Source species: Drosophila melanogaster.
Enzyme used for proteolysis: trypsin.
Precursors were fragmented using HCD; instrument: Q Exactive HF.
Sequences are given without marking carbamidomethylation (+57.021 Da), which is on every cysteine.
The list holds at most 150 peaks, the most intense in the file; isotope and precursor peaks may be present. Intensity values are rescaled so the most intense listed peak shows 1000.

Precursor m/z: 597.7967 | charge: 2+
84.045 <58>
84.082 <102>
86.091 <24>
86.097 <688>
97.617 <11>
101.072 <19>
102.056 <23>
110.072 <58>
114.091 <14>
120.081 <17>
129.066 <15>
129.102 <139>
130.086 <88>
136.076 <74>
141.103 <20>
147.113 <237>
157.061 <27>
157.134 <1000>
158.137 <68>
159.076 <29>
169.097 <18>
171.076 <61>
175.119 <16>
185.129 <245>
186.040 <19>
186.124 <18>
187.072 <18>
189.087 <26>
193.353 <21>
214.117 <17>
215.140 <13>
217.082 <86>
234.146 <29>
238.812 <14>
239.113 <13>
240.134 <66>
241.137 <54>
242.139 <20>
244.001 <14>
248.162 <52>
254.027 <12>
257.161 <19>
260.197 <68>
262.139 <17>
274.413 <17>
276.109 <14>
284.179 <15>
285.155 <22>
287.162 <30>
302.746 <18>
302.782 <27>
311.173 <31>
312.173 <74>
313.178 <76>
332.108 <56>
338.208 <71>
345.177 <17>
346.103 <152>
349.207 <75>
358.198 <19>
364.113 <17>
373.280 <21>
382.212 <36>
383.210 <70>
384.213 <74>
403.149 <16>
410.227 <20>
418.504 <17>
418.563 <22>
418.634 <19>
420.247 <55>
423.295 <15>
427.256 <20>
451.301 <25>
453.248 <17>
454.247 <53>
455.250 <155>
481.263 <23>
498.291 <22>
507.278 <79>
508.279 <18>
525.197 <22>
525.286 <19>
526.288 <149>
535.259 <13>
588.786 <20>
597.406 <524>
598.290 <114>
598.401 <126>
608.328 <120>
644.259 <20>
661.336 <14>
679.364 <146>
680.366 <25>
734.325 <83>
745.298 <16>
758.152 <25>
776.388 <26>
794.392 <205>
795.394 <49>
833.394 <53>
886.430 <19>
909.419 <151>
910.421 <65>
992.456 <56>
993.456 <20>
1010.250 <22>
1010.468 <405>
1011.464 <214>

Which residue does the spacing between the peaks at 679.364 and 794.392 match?
The spacing comes out at 115.028. That corresponds to aspartate (D), residue mass 115.027.

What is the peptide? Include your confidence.
AITDDATSATTK - high

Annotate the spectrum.
157.134: a2+
86.097: imm(L/I)
1010.468: y10+
185.129: b2+
147.113: y1+
1011.464: y10+ isotope
794.392: y8+
909.419: y9+
679.364: y7+
129.102: y1-H2O+
608.328: y6+
84.082: imm(K-NH3)
130.086: y1-NH3+
217.082: internal-TD
507.278: y5+
349.207: y3+
158.137: a2+ isotope
910.421: y9+ isotope
171.076: internal-TS-H2O
992.456: y10-H2O+
332.108: internal-TDD
420.247: y4+
248.162: y2+
795.394: y8+ isotope
159.076: internal-SA
776.388: y8-H2O+
189.087: internal-TS
680.366: y7+ isotope
993.456: y10-H2O+ isotope
187.072: internal-DA
508.279: y5+ isotope
403.149: internal-TDDA
215.140: internal-IT

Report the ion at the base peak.
m/z 157.134: a2+, the first 2 residues (AI), charge 1+, minus CO.

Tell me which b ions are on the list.
b2.

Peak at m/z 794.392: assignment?
The peak at m/z 794.392 is assigned to y8+, which represents the last 8 residues (DATSATTK), charge 1+.

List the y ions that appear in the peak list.
y1, y2, y3, y4, y5, y6, y7, y8, y9 and y10.